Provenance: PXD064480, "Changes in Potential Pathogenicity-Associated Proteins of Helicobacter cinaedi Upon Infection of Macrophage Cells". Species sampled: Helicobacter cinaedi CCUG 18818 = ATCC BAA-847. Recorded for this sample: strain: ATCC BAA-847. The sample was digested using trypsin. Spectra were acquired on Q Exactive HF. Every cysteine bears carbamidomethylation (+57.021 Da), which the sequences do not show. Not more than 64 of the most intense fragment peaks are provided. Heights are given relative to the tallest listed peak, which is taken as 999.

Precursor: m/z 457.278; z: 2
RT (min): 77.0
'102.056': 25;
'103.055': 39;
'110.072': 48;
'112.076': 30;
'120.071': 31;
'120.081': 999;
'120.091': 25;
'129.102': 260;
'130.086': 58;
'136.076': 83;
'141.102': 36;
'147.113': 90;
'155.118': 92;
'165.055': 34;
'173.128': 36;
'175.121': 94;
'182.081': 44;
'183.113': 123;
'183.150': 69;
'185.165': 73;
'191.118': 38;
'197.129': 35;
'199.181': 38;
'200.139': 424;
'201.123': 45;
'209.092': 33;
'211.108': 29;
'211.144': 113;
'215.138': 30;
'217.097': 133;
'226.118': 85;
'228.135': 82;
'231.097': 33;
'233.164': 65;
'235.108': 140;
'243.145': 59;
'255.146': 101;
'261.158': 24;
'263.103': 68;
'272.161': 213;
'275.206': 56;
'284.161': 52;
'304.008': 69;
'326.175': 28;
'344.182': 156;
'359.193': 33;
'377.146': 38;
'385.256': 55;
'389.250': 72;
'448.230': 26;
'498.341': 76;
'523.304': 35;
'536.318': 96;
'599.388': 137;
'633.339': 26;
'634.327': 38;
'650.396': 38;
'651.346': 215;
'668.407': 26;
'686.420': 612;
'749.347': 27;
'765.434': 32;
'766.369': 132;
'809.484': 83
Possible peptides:
1) NLSTLLPR 99%
Modified residues: none | Chemical formula: C40H72N12O12 | Theoretical neutral mass: 912.5393 Da | From protein: SAM-dependent methyltransferase (HCBAA847_2171, A0AAI8QH65) | Protein positions: 180-187 | Protein's organism: Helicobacter cinaedi | Measured neutral mass: 912.541 Da
Matched peaks: 175.121 = y(1); 200.139 = a(2); 211.108 = b(2)-17; 228.135 = b(2); 255.146 = y(2)-17; 385.256 = y(3); 498.341 = y(4); 599.388 = y(5); 668.407 = y(6)-18; 686.420 = y(6)